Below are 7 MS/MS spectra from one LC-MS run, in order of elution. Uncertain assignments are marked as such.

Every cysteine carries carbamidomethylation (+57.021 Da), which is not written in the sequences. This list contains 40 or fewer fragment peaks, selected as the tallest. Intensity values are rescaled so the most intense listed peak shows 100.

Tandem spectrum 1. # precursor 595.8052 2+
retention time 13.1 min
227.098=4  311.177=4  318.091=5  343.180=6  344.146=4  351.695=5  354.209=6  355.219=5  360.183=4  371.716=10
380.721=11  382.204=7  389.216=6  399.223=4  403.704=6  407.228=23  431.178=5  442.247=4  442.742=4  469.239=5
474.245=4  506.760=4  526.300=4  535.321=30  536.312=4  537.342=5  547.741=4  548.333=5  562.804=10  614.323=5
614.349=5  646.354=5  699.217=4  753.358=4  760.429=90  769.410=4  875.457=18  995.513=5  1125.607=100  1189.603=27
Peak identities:
407.23	y3 +PYK
535.32	y4 +K
760.43	y6 +PQ
380.72	y6^2+
875.46	y7 +D
431.18	b4
389.22	y3-H2O
646.35	y5-NH3
344.15	int(DLD)
469.24	int(DPQK)
614.32	int(PQKPY)
Interpretation: SDLDPQKPYK [90%]

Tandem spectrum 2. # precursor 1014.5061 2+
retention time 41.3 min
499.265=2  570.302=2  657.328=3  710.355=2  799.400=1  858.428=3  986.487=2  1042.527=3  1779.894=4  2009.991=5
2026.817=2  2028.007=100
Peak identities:
858.43	y10
986.49	y12 +GA
1779.89	y21
499.27	b4
570.30	b5 +A
657.33	b6 +S
799.40	b8 +AA
1042.53	b11 +SGV
710.36	b7-H2O
2028.01	precursor
Interpretation: TFHLASAASGVGAPTSGPGSAGK [90%]

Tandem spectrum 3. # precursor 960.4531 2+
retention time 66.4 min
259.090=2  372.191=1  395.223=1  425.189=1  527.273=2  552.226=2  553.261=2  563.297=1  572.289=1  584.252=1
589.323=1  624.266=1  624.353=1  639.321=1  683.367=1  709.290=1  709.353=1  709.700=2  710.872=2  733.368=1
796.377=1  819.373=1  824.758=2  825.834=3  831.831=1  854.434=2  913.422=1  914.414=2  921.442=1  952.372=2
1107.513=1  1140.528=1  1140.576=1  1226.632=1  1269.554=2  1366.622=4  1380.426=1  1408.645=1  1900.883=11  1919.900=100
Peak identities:
709.29	y6
921.44	y8 +VL
1107.51	y9 +W
1919.90	precursor
Interpretation: SPVSFAHSWVLSAESCR [60%]

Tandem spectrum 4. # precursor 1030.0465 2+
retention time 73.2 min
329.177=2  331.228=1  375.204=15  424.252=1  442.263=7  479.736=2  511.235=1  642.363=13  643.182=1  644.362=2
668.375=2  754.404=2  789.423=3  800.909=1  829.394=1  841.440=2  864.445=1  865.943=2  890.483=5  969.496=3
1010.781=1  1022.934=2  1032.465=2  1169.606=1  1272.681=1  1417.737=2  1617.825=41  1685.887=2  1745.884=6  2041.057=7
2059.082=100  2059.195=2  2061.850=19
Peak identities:
375.20	y3 +PMK
642.36	y6 +PAV
789.42	y7 +F
890.48	y8 +T
1617.83	y15
1745.88	y16 +Q
442.26	b4
754.40	b7 +PQS
841.44	b8 +S
969.50	b9 +Q
1169.61	b11 +TV
1417.74	b13 +TF
800.91	y15-NH3^2+
864.45	y16-H2O^2+
424.25	b4-H2O
2059.08	precursor
Interpretation: ISLQPQSSQTVTFPAVPMK [99%]

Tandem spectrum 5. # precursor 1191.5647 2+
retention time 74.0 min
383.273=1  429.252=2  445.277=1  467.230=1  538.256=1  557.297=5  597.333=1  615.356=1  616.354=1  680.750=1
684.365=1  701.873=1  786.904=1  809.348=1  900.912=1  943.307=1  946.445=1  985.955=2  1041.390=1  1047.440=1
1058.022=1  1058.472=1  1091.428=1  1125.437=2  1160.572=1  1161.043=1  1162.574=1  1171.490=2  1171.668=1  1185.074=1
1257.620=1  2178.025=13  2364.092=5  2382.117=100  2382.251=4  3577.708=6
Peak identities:
429.25	y4
557.30	y5 +Q
2178.03	y21
615.36	b6
597.33	b6-H2O
684.37	b7-H2O
2382.12	precursor
Interpretation: GFPLTVSDYM[Oxidation]GDAGDALVQGQPK [60%]

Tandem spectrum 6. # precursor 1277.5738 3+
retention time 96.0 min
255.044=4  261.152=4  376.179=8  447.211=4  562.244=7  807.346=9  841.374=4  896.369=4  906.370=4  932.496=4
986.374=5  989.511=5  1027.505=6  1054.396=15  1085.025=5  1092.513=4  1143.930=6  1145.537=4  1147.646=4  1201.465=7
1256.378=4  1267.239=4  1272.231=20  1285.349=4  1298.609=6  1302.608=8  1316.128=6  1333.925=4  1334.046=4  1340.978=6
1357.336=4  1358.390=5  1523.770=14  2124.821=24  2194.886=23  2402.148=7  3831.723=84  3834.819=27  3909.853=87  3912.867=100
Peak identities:
261.15	y2 +NK
2194.89	y19
1523.77	b15
Interpretation: LEGLLNQVDAGGDQIIAGVNM[Oxidation]YDDIFCSNMDANNK [30%]; alternatively LEGLLNQVDAGGDQIIAGVNMYDDIFCSNM[Oxidation]DANNK [30%]
The peaks do not settle the modification site.

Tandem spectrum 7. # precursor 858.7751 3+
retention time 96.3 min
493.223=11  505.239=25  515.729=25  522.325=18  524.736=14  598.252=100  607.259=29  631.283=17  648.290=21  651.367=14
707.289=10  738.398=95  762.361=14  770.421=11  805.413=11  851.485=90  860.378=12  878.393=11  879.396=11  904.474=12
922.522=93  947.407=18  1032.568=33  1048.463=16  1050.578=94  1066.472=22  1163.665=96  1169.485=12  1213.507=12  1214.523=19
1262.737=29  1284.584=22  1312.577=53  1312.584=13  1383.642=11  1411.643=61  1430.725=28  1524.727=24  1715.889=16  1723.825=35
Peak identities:
522.33	y4
651.37	y5 +E
738.40	y6 +S
851.49	y7 +L
922.52	y8 +A
1050.58	y9 +Q
1163.67	y10 +L
1262.74	y11 +V
505.24	b6
878.39	b10
1066.47	b12 +ST
1213.51	b13 +M[Oxidation]
1312.58	b14 +V
1411.64	b15 +V
1524.73	b16 +L
1723.83	b18 +QA
1032.57	y9-H2O
904.47	y16-NH3^2+
631.28	b8-H2O
860.38	b10-H2O
947.41	b11-H2O
1048.46	b12-H2O
1284.58	a14
1383.64	a15
493.22	int(LSEY)
879.40	b10 iso1
Interpretation: GIGGGYGSTQSTM[Oxidation]VVLQALSEYLVK [99%]

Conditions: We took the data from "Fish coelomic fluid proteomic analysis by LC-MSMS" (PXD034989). Whole fluids stacked on NuPAGE gel and in-gel trypsin digested; HPLC fractions digested in solution. nanoLC on Aurora C18 column with 120 min (fluids) or 40 min (fractions) gradient, timsTOF Pro PASEF DDA. Digested with trypsin. The spectra were recorded on timsTOF Pro.